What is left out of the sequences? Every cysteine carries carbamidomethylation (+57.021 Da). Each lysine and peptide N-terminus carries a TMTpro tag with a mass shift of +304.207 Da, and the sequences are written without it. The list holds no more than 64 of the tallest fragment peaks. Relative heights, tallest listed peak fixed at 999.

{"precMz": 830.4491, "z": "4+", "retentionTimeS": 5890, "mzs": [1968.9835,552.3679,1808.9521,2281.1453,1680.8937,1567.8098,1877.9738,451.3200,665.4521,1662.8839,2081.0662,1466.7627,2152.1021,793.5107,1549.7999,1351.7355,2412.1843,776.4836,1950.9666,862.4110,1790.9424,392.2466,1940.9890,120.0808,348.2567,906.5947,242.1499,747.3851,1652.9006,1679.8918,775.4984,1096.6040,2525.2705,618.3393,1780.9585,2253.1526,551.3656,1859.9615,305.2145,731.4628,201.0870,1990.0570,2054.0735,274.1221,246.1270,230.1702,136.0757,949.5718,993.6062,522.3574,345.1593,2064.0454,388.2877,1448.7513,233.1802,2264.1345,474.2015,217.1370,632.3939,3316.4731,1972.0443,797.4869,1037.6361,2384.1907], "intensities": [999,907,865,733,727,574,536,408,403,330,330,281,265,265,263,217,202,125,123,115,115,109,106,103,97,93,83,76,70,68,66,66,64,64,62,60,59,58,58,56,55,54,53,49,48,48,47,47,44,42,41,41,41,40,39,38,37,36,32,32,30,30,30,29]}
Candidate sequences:
- SPEEDGKDTLQCIAEMLQITK - secure
Mods: only the fixed ones | Elemental formula: C124[13C]21H243N29[15N]6O47S2 | Monoisotopic mass: 3317.7669 Da | Precursor error: +0.1 ppm | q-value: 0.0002 | Residues whose order the peaks leave open: P2-E3, G6-K7, I13-E15
Peak identities: 201.0870 [int. AE], 242.1499 [int. LQ], 246.1270 [int. CI-CO], 274.1221 [int. CI], 305.2145 [tag ion], 345.1593 [int. CIA], 392.2466 [b_1], 451.3200 [y_1], 474.2015 [int. CIAE], 552.3679 [y_2], 618.3393 [b_3], 665.4521 [y_3], 747.3851 [b_4], 775.4984 [y_4-H2O], 776.4836 [y_4-NH3], 793.5107 [y_4], 862.4110 [b_5], 906.5947 [y_5], 1037.6361 [y_6], 1351.7355 [b_7], 1448.7513 [b_8-H2O], 1466.7627 [b_8], 1549.7999 [b_9-H2O], 1567.8098 [b_9], 1652.9006 [a_10], 1662.8839 [b_10-H2O], 1680.8937 [b_10], 1780.9585 [a_11], 1790.9424 [b_11-H2O], 1808.9521 [b_11], 1940.9890 [a_12], 1950.9666 [b_12-H2O], 1968.9835 [b_12], 2064.0454 [b_13-H2O], 2264.1345 [b_15-H2O]

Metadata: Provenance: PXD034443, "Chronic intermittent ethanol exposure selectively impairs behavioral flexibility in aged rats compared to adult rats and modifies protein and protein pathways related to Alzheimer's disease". Species of origin: Rattus norvegicus. Recorded for this sample: material: hippocampus; time: aged (70 weeks old at start); tmt mix: ethanol gavage and water gavage rats; fraction: 8. Proteins were digested with trypsin. These spectra were measured on Q Exactive HF.